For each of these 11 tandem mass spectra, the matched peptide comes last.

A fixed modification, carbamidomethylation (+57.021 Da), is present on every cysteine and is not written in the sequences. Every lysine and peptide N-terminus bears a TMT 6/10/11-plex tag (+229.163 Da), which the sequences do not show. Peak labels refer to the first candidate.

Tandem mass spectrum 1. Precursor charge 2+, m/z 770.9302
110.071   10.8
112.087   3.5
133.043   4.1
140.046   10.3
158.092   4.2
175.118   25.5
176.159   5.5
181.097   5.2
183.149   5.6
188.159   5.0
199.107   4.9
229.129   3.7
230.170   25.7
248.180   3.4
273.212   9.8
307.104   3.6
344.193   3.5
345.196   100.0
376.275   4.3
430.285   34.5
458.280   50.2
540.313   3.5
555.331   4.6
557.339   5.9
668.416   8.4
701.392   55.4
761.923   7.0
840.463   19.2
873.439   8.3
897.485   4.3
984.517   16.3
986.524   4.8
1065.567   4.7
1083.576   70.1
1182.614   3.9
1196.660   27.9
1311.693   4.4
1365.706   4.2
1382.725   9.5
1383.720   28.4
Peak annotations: 175.118 y1, 557.339 y5, 701.392 y7, 873.439 y9, 986.524 y10, 1083.576 y11, 1196.660 y12, 345.196 b1, 458.280 b2, 555.331 b3, 668.416 b4, 840.463 b6, 897.485 b7, 984.517 b8, 1182.614 b10, 158.092 y1-17, 229.129 y2-17, 540.313 y5-17, 1065.567 y11-18, 430.285 a2, 761.923 precursor-18^2+, 181.097 internal PT-18, 199.107 internal PT, 112.087 imm(R-17), 230.170 cleaved tag
Best hit: DIPLGDGSPTIAR, confident
Calculated mass: 1539.8460 Da; Organism: Nematostella vectensis

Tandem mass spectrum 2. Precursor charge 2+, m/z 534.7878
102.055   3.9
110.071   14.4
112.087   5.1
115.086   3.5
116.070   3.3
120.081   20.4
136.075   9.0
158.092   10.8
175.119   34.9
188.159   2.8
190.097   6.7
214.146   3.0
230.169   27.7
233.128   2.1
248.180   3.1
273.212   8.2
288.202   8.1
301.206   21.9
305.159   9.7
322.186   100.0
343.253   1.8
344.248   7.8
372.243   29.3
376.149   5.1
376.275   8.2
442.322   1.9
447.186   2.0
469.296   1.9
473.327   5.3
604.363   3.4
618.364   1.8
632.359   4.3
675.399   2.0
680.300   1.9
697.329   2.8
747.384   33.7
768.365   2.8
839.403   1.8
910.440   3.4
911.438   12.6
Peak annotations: 175.119 y1, 322.186 y2, 697.329 y5, 768.365 y6, 301.206 b1, 372.243 b2, 469.296 b3, 632.359 b4, 747.384 b5, 158.092 y1-17, 305.159 y2-17, 680.300 y5-17, 273.212 a1, 344.248 a2, 604.363 a4, 376.149 internal PYD, 447.186 internal APYD, 112.087 imm(R-17), 120.081 imm(F), 136.075 imm(Y), 230.169 cleaved tag
Best hit: AAPYDFR, confident
Calculated mass: 1067.5603 Da; Organism: Nematostella vectensis

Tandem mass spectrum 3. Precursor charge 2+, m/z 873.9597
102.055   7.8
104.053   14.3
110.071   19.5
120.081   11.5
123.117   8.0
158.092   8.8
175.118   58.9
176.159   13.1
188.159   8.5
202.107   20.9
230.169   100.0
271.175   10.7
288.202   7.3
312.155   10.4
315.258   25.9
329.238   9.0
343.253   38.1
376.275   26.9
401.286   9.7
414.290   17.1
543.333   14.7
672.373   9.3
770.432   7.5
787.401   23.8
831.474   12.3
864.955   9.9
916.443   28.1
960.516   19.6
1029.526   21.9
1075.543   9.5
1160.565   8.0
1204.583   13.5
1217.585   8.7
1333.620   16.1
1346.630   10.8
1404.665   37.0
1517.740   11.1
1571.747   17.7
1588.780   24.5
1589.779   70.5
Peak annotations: 175.118 y1, 288.202 y2, 401.286 y3, 831.474 y7, 960.516 y8, 1075.543 y9, 1204.583 y10, 1333.620 y11, 1404.665 y12, 343.253 b1, 414.290 b2, 543.333 b3, 672.373 b4, 787.401 b5, 916.443 b6, 1029.526 b7, 1160.565 b8, 1217.585 b9, 1346.630 b10, 158.092 y1-17, 271.175 y2-17, 315.258 a1, 864.955 precursor-18^2+, 102.055 imm(E), 104.053 imm(M), 230.169 cleaved tag
Best hit: LAEEDELMGELLR, confident
Calculated mass: 1745.9072 Da; Organism: Nematostella vectensis

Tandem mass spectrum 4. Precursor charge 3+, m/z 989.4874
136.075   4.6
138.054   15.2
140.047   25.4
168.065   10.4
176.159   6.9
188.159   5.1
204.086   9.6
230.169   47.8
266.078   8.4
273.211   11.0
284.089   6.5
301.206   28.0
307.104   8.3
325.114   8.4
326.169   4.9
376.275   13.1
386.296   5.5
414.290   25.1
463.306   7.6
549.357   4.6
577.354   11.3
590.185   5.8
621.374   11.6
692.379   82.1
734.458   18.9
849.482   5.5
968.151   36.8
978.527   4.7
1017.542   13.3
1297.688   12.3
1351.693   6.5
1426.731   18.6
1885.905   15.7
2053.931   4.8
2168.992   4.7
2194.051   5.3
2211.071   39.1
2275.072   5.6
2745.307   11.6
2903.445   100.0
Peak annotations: 376.275 y1, 463.306 y2, 621.374 y4, 734.458 y5, 849.482 y6, 978.527 y7, 1297.688 y9, 1426.731 y10, 2275.072 y17, 301.206 b1, 414.290 b2, 577.354 b3, 692.379 b4, 1017.542 b7, 1885.905 y14-64, 2211.071 y17-64, 2168.992 b16-64, 273.211 a1, 386.296 a2, 549.357 a3, 968.151 precursor-64^3+, 326.169 internal DPI, 136.075 imm(Y), 230.169 cleaved tag
Best hit: ALYDPIDFNM(ox)DEYREDIGTSK, confident
Calculated mass: 2965.4421 Da; Organism: Nematostella vectensis

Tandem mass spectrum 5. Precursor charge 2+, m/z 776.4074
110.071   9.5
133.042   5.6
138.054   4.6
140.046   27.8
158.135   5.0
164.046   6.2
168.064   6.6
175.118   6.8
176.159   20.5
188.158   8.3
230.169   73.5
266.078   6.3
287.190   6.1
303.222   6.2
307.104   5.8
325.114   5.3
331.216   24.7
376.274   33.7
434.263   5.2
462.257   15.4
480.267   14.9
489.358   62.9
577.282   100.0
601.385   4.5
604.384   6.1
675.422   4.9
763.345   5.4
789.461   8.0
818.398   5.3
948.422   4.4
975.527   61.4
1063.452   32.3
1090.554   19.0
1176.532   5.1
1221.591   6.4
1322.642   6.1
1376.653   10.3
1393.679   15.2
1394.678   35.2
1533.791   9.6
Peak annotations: 376.274 y1, 489.358 y2, 604.384 y3, 675.422 y4, 789.461 y5, 975.527 y7, 1090.554 y8, 1221.591 y9, 331.216 b1, 462.257 b2, 577.282 b3, 763.345 b5, 948.422 b7, 1063.452 b8, 1176.532 b9, 303.222 a1, 434.263 a2, 230.169 cleaved tag
Best hit: TMDGENADLK, confident
Calculated mass: 1550.8016 Da; Organism: Nematostella vectensis

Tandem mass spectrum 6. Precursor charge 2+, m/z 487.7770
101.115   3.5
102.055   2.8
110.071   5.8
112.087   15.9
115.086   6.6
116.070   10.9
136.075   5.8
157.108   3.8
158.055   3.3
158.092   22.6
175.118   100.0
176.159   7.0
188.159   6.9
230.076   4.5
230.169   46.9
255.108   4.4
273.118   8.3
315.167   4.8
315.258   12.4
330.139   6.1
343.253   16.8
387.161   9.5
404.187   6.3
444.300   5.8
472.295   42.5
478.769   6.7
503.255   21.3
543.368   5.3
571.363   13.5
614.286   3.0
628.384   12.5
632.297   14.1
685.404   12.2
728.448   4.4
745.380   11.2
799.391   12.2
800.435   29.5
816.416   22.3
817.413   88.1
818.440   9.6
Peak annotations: 175.118 y1, 404.187 y4, 503.255 y5, 632.297 y6, 343.253 b1, 472.295 b2, 571.363 b3, 628.384 b4, 685.404 b5, 800.435 b6, 157.108 y1-18, 158.092 y1-17, 273.118 y2-17, 330.139 y3-17, 387.161 y4-17, 614.286 y6-18, 315.258 a1, 444.300 a2, 543.368 a3, 478.769 precursor-18^2+, 230.076 internal GGD, 102.055 imm(E), 112.087 imm(R-17), 230.169 cleaved tag
Best hit: LEVGGDR, confident
Calculated mass: 973.5395 Da; Organism: Nematostella vectensis

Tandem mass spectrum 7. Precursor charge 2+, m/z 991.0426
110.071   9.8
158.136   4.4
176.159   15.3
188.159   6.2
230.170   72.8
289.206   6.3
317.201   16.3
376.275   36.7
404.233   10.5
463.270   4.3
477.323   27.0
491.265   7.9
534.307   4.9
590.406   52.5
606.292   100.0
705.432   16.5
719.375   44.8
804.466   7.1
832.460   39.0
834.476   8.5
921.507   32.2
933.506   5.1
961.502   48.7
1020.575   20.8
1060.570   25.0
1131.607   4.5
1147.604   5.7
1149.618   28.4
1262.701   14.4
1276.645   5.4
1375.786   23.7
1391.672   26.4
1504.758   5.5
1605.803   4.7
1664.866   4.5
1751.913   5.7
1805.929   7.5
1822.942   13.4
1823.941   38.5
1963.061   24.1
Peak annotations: 376.275 y1, 477.323 y2, 590.406 y3, 705.432 y4, 834.476 y5, 921.507 y6, 1020.575 y7, 1149.618 y8, 1262.701 y9, 1375.786 y10, 1664.866 y13, 317.201 b1, 404.233 b2, 491.265 b3, 606.292 b4, 719.375 b5, 832.460 b6, 961.502 b7, 1060.570 b8, 1147.604 b9, 1276.645 b10, 1391.672 b11, 1504.758 b12, 1605.803 b13, 1131.607 y8-18, 289.206 a1, 463.270 a3, 804.466 a6, 933.506 a7, 230.170 cleaved tag
Best hit: SSSDLIEVSEDLTK, confident
Calculated mass: 1980.0669 Da; Organism: Nematostella vectensis

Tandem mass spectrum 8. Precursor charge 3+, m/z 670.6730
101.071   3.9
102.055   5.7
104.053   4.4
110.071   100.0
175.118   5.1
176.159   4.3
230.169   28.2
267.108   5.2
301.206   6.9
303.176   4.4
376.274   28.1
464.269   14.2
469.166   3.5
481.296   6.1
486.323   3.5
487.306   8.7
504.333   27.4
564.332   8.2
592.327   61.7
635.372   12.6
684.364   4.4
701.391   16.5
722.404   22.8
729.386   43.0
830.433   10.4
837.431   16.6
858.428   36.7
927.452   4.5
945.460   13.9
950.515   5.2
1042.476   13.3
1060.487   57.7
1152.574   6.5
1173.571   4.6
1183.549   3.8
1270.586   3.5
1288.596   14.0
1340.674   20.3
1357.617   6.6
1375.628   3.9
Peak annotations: 376.274 y1, 504.333 y2, 635.372 y3, 722.404 y4, 837.431 y5, 950.515 y6, 1152.574 y8, 301.206 b1, 464.269 b2, 592.327 b3, 729.386 b4, 858.428 b5, 945.460 b6, 1060.487 b7, 1173.571 b8, 1288.596 b9, 1375.628 b10, 486.323 y2-18, 487.306 y2-17, 927.452 b6-18, 1042.476 b7-18, 1270.586 b9-18, 1357.617 b10-18, 564.332 a3, 701.391 a4, 830.433 a5, 267.108 internal HE, 469.166 internal HESD, 101.071 imm(Q), 102.055 imm(E), 104.053 imm(M), 110.071 imm(H), 230.169 cleaved tag
Best hit: AYQHESDLDSMQK, confident
Calculated mass: 2008.9930 Da; Organism: Nematostella vectensis

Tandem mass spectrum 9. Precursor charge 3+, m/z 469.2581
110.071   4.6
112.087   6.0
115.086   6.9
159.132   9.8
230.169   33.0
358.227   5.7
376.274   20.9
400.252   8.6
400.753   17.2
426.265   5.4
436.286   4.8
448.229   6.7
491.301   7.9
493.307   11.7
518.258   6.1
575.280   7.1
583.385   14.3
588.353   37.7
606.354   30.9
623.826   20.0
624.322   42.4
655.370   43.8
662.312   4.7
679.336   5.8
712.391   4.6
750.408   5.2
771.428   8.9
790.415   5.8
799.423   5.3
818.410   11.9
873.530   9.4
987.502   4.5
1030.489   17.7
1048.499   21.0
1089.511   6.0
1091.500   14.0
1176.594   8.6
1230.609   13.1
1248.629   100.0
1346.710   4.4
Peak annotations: 376.274 y1, 491.301 y2, 588.353 y3, 358.227 b2, 518.258 b3, 575.280 b4, 662.312 b5, 818.410 b6, 1030.489 b8, 790.415 a6, 112.087 imm(R-17), 230.169 cleaved tag
Best hit: GACGSRPDK, confident
Calculated mass: 1404.7549 Da; Organism: Nematostella vectensis

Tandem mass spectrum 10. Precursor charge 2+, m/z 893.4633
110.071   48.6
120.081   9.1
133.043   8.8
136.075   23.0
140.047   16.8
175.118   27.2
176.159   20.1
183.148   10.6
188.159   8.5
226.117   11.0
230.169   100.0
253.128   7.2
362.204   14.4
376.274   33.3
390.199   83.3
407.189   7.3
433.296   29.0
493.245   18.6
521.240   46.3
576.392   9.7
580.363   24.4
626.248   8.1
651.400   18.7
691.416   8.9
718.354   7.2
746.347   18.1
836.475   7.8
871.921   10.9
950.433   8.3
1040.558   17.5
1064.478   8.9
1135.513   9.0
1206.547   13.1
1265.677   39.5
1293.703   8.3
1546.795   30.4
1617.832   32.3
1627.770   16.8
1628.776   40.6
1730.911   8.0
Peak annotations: 376.274 y1, 433.296 y2, 580.363 y3, 651.400 y4, 836.475 y6, 1040.558 y8, 1265.677 y10, 390.199 b1, 521.240 b2, 746.347 b4, 950.433 b6, 1064.478 b7, 1135.513 b8, 1206.547 b9, 362.204 a1, 493.245 a2, 718.354 a4, 226.117 internal PQ, 120.081 imm(F), 133.043 imm(C(cam)), 230.169 cleaved tag
Best hit: CMPQFGNAAFGK, confident
Calculated mass: 1784.9108 Da; Organism: Nematostella vectensis

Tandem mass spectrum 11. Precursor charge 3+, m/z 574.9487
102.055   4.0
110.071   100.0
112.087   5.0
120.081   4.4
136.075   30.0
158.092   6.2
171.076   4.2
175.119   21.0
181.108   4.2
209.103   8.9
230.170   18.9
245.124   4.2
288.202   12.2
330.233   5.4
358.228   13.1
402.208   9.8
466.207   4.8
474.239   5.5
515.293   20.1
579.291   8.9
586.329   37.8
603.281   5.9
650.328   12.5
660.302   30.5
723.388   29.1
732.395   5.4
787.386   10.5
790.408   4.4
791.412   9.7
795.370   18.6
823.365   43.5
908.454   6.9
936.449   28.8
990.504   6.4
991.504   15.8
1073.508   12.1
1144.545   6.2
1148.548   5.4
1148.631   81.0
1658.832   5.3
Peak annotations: 175.119 y1, 466.207 y4, 579.291 y5, 650.328 y6, 787.386 y7, 474.239 b2, 603.281 b3, 660.302 b4, 823.365 b5, 936.449 b6, 1073.508 b7, 1144.545 b8, 158.092 y1-17, 245.124 y2-17, 402.208 y4-64, 515.293 y5-64, 586.329 y6-64, 723.388 y7-64, 795.370 a5, 908.454 a6, 181.108 internal HA-28, 209.103 internal HA, 102.055 imm(E), 110.071 imm(H), 112.087 imm(R-17), 136.075 imm(Y), 230.170 cleaved tag
Best hit: DEEGYLHALGM(ox)SR, confident
Calculated mass: 1721.8246 Da; Organism: Nematostella vectensis

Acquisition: In terms of species, the sample is from Nematostella vectensis. Mesoglea decellularized with N-lauryl-sarcosinate and water washes; proteins solubilized in 1 M DTT at 90 °C, TCA precipitated, SP3 trypsin digestion, TMT10plex labelling pooled as TMT9plex, offline high pH RP fractionation, LC-MS/MS on Q Exactive. Cleavage enzyme: trypsin. Instrument | Q Exactive.